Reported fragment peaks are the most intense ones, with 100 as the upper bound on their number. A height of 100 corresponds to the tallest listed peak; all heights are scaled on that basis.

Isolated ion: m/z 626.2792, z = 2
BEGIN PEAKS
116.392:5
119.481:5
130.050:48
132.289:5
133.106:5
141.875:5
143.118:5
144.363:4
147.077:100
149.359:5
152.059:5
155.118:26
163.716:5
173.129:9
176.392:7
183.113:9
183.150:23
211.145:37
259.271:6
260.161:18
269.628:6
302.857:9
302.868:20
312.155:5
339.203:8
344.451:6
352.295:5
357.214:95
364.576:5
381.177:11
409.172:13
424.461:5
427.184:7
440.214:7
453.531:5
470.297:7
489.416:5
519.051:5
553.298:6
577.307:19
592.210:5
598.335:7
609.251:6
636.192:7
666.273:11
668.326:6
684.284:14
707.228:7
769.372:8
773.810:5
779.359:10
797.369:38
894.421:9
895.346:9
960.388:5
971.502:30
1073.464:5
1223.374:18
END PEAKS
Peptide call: EDS(ph)LEAGLPLQ
ID confidence: secure
Other contenders: none
Mods: phosphorylation on S3
Elemental formula: C50H83N12O23P
Theoretical neutral mass: 1250.5432 Da
Intensity explained: 55%
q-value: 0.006
From protein: Chromogranin-A (CHGA, P10645)
Location: 400-410
Neutral mass: 1250.544 Da
Specificity: one end was not made by the enzyme
Residues whose order the peaks leave open: E1-G7
Matched peaks: 130.050 -> y1-17; 147.077 -> y1; 183.150 -> internal LP-28; 211.145 -> internal LP; 260.161 -> y2; 339.203 -> y3-18; 357.214 -> y3; 427.184 -> b4-98; 470.297 -> y4; 636.192 -> b5-18; 684.284 -> b7-98; 707.228 -> b6-18; 797.369 -> b8-98; 894.421 -> b9-98; 895.346 -> b8

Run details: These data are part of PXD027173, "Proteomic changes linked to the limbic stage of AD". Sample: Homo sapiens. Sample details: material: brain tissue, entorhinal cortex; clinical group: Alzheimer's disease (Braak stage III-IV); extract: Fe(III)-IMAC phosphopeptide enrichment. Proteolytic enzyme: trypsin. Spectra from Q Exactive HF, fragmentation method HCD.